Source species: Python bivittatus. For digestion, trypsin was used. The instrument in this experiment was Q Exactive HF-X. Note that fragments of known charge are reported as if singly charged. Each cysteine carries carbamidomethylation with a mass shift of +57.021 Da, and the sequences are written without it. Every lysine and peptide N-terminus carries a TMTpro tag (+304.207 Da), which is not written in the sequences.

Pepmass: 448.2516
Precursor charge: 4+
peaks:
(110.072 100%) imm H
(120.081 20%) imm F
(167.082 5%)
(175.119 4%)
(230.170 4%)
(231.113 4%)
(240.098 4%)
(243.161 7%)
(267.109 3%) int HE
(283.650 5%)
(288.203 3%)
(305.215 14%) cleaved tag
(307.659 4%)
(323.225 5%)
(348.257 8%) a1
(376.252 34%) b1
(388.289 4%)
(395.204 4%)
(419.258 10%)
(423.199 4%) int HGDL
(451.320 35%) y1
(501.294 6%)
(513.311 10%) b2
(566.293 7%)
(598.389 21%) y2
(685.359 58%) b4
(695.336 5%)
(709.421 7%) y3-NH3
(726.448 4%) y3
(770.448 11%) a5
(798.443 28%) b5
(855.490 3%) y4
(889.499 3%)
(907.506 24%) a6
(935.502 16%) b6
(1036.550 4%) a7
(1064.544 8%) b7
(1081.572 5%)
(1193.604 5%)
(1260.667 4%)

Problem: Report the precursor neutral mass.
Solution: Using (m/z − 1.00728) × 4, the mass is 1788.977 Da.

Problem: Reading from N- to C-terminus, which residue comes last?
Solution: K, that is, lysine.

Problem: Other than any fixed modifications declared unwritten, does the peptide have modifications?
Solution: None to report.

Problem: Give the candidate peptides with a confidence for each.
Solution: {"AHGDLHEQFK": "near certain"}